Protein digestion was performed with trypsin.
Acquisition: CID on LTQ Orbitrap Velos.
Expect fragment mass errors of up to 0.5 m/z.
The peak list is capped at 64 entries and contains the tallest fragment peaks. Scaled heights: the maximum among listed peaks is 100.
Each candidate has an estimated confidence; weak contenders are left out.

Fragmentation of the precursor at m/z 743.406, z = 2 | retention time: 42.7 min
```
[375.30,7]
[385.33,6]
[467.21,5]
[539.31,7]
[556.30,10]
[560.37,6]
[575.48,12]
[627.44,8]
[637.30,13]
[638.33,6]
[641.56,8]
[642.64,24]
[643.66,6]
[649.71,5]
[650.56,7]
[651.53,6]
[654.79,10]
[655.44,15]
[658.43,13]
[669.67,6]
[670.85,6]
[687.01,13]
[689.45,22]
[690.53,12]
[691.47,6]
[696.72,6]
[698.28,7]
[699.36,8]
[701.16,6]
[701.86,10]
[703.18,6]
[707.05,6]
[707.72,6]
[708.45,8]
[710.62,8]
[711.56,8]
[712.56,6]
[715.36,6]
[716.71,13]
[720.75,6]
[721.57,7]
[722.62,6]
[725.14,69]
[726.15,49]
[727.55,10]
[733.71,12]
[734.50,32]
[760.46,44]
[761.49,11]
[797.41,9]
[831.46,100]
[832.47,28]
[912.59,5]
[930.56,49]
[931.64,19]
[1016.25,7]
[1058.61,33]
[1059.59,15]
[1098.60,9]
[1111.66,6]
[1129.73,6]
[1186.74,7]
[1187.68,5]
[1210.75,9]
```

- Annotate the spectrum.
  375.30: y3
575.48: y5
689.45: y6
760.46: y7
831.46: y8
930.56: y9
1058.61: y10
1129.73: y11
1186.74: y12
658.43: y13++
687.01: y14++
556.30: b6
655.44: b7
797.41: b9
1210.75: b13
912.59: y9-H2O
539.31: b6-NH3
637.30: b7-H2O
708.45: b8-H2O
627.44: a7
734.50: precursor-H2O++
690.53: y6 13C
761.49: y7 13C
832.47: y8 13C
931.64: y9 13C
1059.59: y10 13C
1187.68: y12 13C

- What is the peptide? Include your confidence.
  1) IGEGAQVAANSLVTR [near certain]

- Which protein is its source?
  Acyltransferase (JK351_09800, A0A8T5C0X3), residues 142 to 156; the same sequence is also encoded elsewhere (other genes: 1).